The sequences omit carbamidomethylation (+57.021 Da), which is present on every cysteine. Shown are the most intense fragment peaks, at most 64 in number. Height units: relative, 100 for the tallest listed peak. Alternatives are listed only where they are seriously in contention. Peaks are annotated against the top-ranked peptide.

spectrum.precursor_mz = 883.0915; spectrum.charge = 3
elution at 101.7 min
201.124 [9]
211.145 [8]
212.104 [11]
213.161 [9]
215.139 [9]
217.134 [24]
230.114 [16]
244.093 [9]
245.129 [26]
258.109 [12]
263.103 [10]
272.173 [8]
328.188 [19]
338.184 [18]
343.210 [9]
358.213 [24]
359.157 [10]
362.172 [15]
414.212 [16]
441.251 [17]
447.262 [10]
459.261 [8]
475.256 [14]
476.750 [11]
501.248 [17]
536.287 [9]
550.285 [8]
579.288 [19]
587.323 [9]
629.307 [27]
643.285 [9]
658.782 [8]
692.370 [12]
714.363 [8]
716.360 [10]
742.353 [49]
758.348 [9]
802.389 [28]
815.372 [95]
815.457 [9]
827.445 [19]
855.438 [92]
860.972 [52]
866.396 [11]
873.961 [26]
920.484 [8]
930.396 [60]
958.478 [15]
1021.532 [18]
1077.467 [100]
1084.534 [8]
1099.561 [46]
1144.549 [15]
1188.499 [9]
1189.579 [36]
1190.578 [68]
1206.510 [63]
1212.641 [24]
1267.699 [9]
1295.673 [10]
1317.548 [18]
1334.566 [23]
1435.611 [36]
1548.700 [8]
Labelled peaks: {"338.184": "y2", "501.248": "y3", "629.307": "y4", "758.348": "y5", "815.372": "y6", "930.396": "y7", "1077.467": "y8", "1206.510": "y9", "1334.566": "y10", "1435.611": "y11", "1548.700": "y12", "414.212": "b3", "643.285": "b5", "742.353": "b6", "855.438": "b7", "476.750": "b8^2", "1099.561": "b9", "550.285": "b9^2", "1212.641": "b10", "1188.499": "y9-18", "1317.548": "y10-17", "658.782": "y10-18^2", "1295.673": "b11-18", "714.363": "a6", "827.445": "a7", "211.145": "int(LP)", "212.104": "int(TQ-18)", "213.161": "int(VL)", "215.139": "int(LT)", "217.134": "int(PF-28)", "230.114": "int(TQ)", "245.129": "int(PF)", "258.109": "int(QE)", "263.103": "int(FD)", "358.213": "int(LPF)", "359.157": "int(TQE)", "459.261": "int(PFLT)", "587.323": "int(PFLTQ)", "716.360": "int(PFLTQE)"}
What it could be:
#1 LYHDNVLPFLTQEFDGEQYYR 99%
Chemical formula: C123H171N29O37; Error: +5.1 ppm; Intensity explained: 68%; Bond coverage: 16 of 20; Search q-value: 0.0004

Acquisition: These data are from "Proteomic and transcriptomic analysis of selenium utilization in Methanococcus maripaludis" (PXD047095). The sample is from Methanococcus maripaludis. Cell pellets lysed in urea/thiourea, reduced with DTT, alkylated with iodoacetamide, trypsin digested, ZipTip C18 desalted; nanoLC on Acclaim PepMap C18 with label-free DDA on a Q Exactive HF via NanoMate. The sample: strain: JJ (DSM 2067); genome: CP026606; material: cells; medium: McSe medium. Peptides were generated by digestion with trypsin. Fragmented by HCD.